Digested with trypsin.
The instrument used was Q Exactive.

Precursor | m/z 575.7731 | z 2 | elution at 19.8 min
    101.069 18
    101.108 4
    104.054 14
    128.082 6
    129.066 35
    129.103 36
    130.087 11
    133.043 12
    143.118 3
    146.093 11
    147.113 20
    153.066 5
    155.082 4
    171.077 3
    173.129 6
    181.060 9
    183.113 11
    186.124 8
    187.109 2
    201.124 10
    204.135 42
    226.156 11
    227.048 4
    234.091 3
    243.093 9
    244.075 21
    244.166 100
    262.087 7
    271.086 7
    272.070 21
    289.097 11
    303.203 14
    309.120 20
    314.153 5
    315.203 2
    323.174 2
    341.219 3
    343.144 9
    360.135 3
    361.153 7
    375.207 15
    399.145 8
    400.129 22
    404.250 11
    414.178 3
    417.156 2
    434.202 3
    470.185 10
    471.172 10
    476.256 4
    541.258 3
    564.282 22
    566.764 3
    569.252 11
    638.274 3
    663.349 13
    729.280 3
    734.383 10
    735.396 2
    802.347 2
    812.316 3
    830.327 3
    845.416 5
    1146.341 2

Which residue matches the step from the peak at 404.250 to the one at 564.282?
gap=160.032; residue=cysteine (C) with carbamidomethylation; residue mass=160.031

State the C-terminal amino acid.
K, lysine.

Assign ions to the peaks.
147.113 -> y1 | 204.135 -> y2 | 303.203 -> y3 | 404.250 -> y4 | 564.282 -> y5 | 663.349 -> y6 | 734.383 -> y7 | 289.097 -> b2 | 417.156 -> b3 | 129.103 -> y1-H2O | 130.087 -> y1-NH3 | 186.124 -> y2-H2O | 187.109 -> y2-NH3 | 323.174 -> y6-H2O^2+ | 845.416 -> y8-NH3 | 271.086 -> b2-H2O | 272.070 -> b2-NH3 | 399.145 -> b3-H2O | 400.129 -> b3-NH3 | 470.185 -> b4-H2O | 569.252 -> b5-H2O | 729.280 -> b6-H2O | 830.327 -> b7-H2O | 101.069 -> a1 | 566.764 -> precursor-H2O^2+ | 173.129 -> TV-CO internal | 183.113 -> TV-H2O internal | 201.124 -> TV internal | 234.091 -> C[Carbamidomethyl]T-CO internal | 244.075 -> C[Carbamidomethyl]T-H2O internal | 262.087 -> C[Carbamidomethyl]T internal | 343.144 -> VC[Carbamidomethyl]T-H2O internal | 360.135 -> C[Carbamidomethyl]QA internal | 361.153 -> VC[Carbamidomethyl]T internal | 101.108 -> immonium K | 133.043 -> immonium C(cam)

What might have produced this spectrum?
QC[Carbamidomethyl]QAVC[Carbamidomethyl]TVGK
Confidence: 0.99

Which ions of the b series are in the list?
b2 and b3.

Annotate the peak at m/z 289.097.
mz=289.097; ion=b2; description=the first 2 residues (QC), charge 1+

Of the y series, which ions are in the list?
y1, y2, y3, y4, y5, y6 and y7.

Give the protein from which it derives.
Glutamate synthase (NADPH), homotetrameric (HMPREF9195_00911, A0AA87TGR8, Treponema medium), residues 134 to 143.